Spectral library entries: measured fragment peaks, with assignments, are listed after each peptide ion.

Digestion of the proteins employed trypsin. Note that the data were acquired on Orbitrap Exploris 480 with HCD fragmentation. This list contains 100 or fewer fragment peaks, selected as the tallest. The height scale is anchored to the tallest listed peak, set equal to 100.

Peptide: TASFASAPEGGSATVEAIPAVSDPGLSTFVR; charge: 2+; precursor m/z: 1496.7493
175.119 4 y1
242.113 1 b3-H2O
274.187 1 y2
306.144 1 internal ASF
313.150 1
377.181 1 internal ASFA
382.171 2
389.182 2 b4-H2O
400.182 1
421.254 1 y3
428.180 2 internal PEGGS
442.206 1
446.201 1
460.218 3 b5-H2O
478.229 2 b5
481.203 2
499.216 3 internal PEGGSA
511.230 1
522.303 2 y4
529.240 8
547.250 4 b6-H2O
565.260 2 b6
582.258 4
590.294 1
591.283 1
600.273 9
609.334 5 y5
618.286 10 b7-H2O
636.298 5 b7
681.317 2
699.331 3
810.359 1
828.371 5
839.389 1
844.382 1 b9-H2O
862.391 1 b9
876.492 53 y8
881.397 2
899.409 7
958.428 1 b11-H2O
970.449 1
976.450 2
984.495 2
991.518 4 y9
994.483 3
1012.492 14
1039.469 1
1045.458 1 b12-H2O
1057.480 2
1063.469 2 b12
1078.551 17 y10
1083.534 3
1116.493 3 b13-H2O
1134.505 2 b13
1152.549 1
1170.578 2 y24-NH3²⁺
1177.619 5 y11
1179.102 5 y24²⁺
1214.615 1 y25²⁺
1217.541 2 b14-H2O
1235.553 2 b14
1248.652 2 y12
1279.653 1
1298.594 1
1316.609 3 b15-H2O
1327.698 1 y13-H2O
1328.688 1 y13-NH3
1334.625 2 b15
1345.709 100 y13
1348.679 1
1445.659 1 b16-H2O
1458.793 9 y14
1463.661 2 b16
1481.714 2
1516.693 3 b17-H2O
1529.829 7 y15
1534.698 4 b17
1611.757 2
1629.778 6 b18-H2O
1647.790 7 b18
1658.880 9 y16
1660.839 2
1757.950 4 y17
1758.925 3
1858.989 4 y18
1930.025 2 y19
2017.064 1 y20
2075.095 1
2131.156 2
2132.103 2
2357.189 4 y24
Match probability: 0.99

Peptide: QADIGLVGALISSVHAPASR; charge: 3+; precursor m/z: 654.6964
101.071 24 a1
102.055 15
104.053 21
110.071 23 imm. H
120.081 25
129.102 53 internal VG-CO
130.087 15
136.076 38
143.118 12 internal IG-CO
147.113 31
155.082 25
157.097 52 internal VG
157.133 29 internal AL-CO
171.114 10 internal IG
172.108 31 a2
175.119 12 y1
182.093 9 b2-H2O
183.077 15 b2-NH3
183.113 9 internal IS-H2O
185.128 18 internal AL
185.166 9
187.072 11 internal AD
197.129 10
199.181 10 internal LI-CO
200.103 38 b2
201.087 11
201.124 22 internal IS
211.144 9
215.103 12
227.175 10 internal LI
228.135 12 internal VGA
229.118 11 internal DI
242.151 19 internal GAL
251.103 13
256.166 13
260.196 10
270.180 9 internal GLV
272.124 16
286.138 19 internal DIG
297.119 20 b3-H2O
298.104 23 b3-NH3
315.129 44 b3
316.117 16
319.672 14 y6²⁺
341.219 8 internal LVGA
383.193 41
400.221 9
411.185 20 b4-NH3
429.202 9
430.244 56 y4
456.237 20 y9²⁺
468.209 63 b5-NH3
472.202 9
501.279 50 y5
511.320 12
512.781 10 y10²⁺
553.301 11
569.327 20 y11²⁺
581.295 13 b6-NH3
589.308 18
633.352 56 y13²⁺
638.335 72 y6
639.330 20
682.886 39 y14²⁺
695.366 9
695.868 13
702.392 12
737.401 24 y7
739.428 15 y15²⁺
760.390 14
767.938 44 y16²⁺
773.435 15
795.401 13
795.905 21
807.445 9 b9-H2O
808.443 11
809.421 9
824.445 35 y8
844.448 13
852.922 10
853.418 48
857.434 19
882.001 10 y18²⁺
882.488 9
902.956 11
911.469 100 y9
920.515 15 b10-H2O
931.470 48
939.473 13
1024.555 52 y10
1076.524 17
1077.541 11
1137.638 16 y11
1177.569 24
1178.579 26
1208.677 10 y12
1265.705 20 y13
1276.640 17
1277.649 20
1390.720 9
Match probability: 0.99

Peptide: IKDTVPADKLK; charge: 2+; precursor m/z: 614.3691
110.071 2
129.102 100 y1-H2O
130.086 2 y1-NH3
147.112 7 y1
175.120 3
197.166 2
199.108 1
209.104 1
225.162 2 b2-NH3
226.118 2
242.153 1
242.186 20 b2
244.129 4 internal KD
260.196 4 y2
272.124 4
284.125 3 internal PAD
298.140 3 internal DTV-H2O
316.151 1 internal DTV
339.208 2
357.214 9 b3
373.168 4
388.292 6 y3
412.217 8 b8-NH3²⁺
426.239 2
444.247 5 internal KDTV
454.235 2
458.268 2
472.238 6
484.785 1
503.328 2
507.302 1
525.302 6 internal PADKL
529.335 4 a5
539.323 5 b5-H2O
543.329 1
548.835 2
549.333 2
557.329 13 b5
557.825 17 y10²⁺
574.363 2
582.312 2
605.373 4
653.395 4 y6-H2O
654.407 1
671.267 3
671.408 63 y6
765.370 1
770.477 8 y7
771.503 2
822.445 1 b8-H2O
840.447 5 b8
841.472 2
871.525 15 y8
926.550 1
927.553 2
968.539 7 b9
986.550 65 y9
1081.665 3
1114.689 2
Match probability: 0.99

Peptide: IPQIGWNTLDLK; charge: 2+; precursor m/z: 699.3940
101.071 29 imm. Q
102.055 4
115.087 9
120.081 29
127.087 5
129.066 3
129.102 25 y1-H2O
130.086 12 y1-NH3
136.076 6
143.118 4 internal IG-CO
147.113 34 y1
155.082 5
157.134 8
159.092 4 imm. W
171.112 5 internal IG
171.149 3
173.128 5
183.149 24 a2
185.129 8
185.165 4
186.088 4
187.071 4
197.128 6
198.123 9 internal PQ-CO
199.109 4
199.181 3
200.103 6
201.124 4
211.144 20 b2
214.155 8 internal QI-CO
226.118 72 internal PQ
228.133 5
230.113 4
242.150 7 internal QI
242.181 3
244.093 5
260.197 49 y2
299.172 4 internal QIG
311.209 3 a3
313.188 3
314.141 4
321.192 7 b3-H2O
339.203 51 b3
375.224 13 y3
382.168 3
383.180 5
396.226 7 internal PQIG
410.205 7
424.295 8 a4
427.236 4
444.212 3 internal NTLD
452.287 15 b4
482.241 4
488.307 6 y4
566.258 4
582.303 9 internal PQIGW
585.313 9 y10-H2O²⁺
588.373 4
589.357 8 y5
594.326 4 y10²⁺
600.325 4
634.339 15 y11-NH3²⁺
642.851 100 y11²⁺
683.312 3
687.311 4
695.389 3 b6
703.400 18 y6
735.337 3
744.465 10
752.374 4
753.380 4
797.401 3
800.398 6
806.371 8
823.415 7
825.443 8
857.538 12
858.555 5
889.478 18 y7
896.476 3
910.472 8 b8
911.458 3
928.461 6
935.449 3
936.486 6
946.498 99 y8
970.631 4
1008.471 4
1025.504 19
1035.482 4
1050.586 4
1059.584 76 y9
1138.586 22 b10
1169.635 4 y10-H2O
1170.617 14 y10-NH3
1172.606 6
1187.643 35 y10
1197.654 5
1198.642 5
1284.695 16 y11
Match probability: 0.99